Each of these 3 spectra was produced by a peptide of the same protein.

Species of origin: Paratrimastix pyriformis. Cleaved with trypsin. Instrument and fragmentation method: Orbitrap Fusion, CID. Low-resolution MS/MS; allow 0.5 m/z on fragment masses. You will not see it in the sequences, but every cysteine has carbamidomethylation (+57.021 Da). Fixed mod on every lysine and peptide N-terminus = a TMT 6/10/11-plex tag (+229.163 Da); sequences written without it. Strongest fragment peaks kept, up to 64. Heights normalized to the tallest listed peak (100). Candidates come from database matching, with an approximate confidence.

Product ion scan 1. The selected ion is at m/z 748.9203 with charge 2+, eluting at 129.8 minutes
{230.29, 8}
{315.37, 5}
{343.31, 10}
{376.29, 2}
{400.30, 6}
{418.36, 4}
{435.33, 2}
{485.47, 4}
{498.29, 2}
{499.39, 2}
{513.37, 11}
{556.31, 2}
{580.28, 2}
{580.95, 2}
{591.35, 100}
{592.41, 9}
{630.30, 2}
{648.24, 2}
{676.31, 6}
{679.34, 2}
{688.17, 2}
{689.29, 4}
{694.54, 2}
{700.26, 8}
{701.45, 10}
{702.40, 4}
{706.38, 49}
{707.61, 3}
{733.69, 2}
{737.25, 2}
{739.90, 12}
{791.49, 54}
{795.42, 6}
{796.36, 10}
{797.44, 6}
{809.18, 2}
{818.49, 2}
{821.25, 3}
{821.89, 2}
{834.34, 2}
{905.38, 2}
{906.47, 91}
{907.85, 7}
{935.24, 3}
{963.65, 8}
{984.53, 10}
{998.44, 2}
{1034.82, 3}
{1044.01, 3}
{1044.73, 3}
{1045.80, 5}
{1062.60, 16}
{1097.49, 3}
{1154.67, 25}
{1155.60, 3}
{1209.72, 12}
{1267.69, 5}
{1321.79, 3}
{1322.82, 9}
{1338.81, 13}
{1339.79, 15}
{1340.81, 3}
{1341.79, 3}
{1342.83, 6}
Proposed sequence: LGLYDDGVFLR [firm]
Matched peaks:
315.37: a(1)
343.31: b(1)
400.30: b(2)
418.36: y(3)-NH3
435.33: y(3)
485.47: a(3)
513.37: b(3)
591.35: y(5)
592.41: y(5) isotope
676.31: b(4)
706.38: y(6)
739.90: precursor-H2O²⁺
791.49: b(5)
906.47: b(6)
963.65: b(7)
984.53: y(8)
1044.73: b(8)-H2O
1062.60: b(8)
1097.49: y(9)
1154.67: y(10)
1155.60: y(10) isotope
1209.72: b(9)
1322.82: b(10)

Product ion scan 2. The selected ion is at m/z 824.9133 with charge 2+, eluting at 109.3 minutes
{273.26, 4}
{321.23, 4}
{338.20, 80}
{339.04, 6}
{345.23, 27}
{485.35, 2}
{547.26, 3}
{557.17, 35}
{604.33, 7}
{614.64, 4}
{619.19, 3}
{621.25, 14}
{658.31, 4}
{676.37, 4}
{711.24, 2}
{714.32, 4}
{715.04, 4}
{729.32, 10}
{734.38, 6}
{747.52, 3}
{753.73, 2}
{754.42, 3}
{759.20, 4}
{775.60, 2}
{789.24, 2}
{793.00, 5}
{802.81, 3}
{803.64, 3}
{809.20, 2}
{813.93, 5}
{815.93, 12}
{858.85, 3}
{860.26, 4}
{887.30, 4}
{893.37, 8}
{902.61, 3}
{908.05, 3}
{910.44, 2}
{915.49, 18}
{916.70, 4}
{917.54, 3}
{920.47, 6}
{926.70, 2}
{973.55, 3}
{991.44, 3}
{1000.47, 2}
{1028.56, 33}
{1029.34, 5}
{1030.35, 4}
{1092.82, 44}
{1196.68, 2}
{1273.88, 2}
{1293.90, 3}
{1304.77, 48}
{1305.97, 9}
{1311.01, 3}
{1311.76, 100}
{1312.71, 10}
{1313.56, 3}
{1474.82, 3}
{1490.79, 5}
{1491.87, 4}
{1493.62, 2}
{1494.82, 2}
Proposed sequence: DPDTAWLPADYR [firm]
Matched peaks:
321.23: y(2)-NH3
338.20: y(2)
345.23: b(1)
557.17: b(3)
621.25: y(5)
658.31: b(4)
729.32: b(5)
734.38: y(6)
815.93: precursor-H2O²⁺
915.49: b(6)
920.47: y(7)
973.55: y(8)-H2O
991.44: y(8)
1028.56: b(7)
1092.82: y(9)
1196.68: b(9)
1304.77: y(11)
1305.97: y(11) isotope
1311.76: b(10)
1312.71: b(10) isotope
1474.82: b(11)

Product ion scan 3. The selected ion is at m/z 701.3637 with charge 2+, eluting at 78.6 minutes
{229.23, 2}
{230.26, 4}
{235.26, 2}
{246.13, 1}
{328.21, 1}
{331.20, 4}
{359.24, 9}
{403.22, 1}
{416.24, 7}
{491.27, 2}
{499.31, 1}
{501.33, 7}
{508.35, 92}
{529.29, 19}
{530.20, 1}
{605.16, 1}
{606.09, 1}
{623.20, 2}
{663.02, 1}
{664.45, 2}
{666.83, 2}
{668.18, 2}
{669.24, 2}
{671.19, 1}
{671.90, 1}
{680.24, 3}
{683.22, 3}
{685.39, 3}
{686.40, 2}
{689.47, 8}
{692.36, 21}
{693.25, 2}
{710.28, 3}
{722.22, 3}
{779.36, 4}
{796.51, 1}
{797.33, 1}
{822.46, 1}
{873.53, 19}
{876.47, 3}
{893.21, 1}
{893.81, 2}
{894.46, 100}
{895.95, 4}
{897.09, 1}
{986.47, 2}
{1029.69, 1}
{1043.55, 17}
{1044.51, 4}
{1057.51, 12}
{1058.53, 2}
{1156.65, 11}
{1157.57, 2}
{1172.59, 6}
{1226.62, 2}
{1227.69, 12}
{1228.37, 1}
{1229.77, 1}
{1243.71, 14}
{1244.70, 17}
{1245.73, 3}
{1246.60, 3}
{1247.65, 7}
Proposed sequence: EGIYSDYVAR [firm]
Matched peaks:
229.23: y(2)-NH3
246.13: y(2)
331.20: a(1)
359.24: b(1)
416.24: b(2)
501.33: a(3)
508.35: y(4)
529.29: b(3)
530.20: b(3) isotope
623.20: y(5)
710.28: y(6)
779.36: b(5)
873.53: y(7)
876.47: b(6)-H2O
894.46: b(6)
986.47: y(8)
1043.55: y(9)
1044.51: y(9) isotope
1057.51: b(7)
1058.53: b(7) isotope
1156.65: b(8)
1157.57: b(8) isotope
1227.69: b(9)

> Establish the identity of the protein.
CATSPERD/E C-terminal domain-containing protein (PAPYR_2962, A0ABQ8UTP0).

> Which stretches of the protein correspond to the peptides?
EGIYSDYVAR (708-717), LGLYDDGVFLR (877-887), DPDTAWLPADYR (945-956).

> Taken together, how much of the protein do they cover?
They cover 3% of the protein, 33 of its 1063 residues.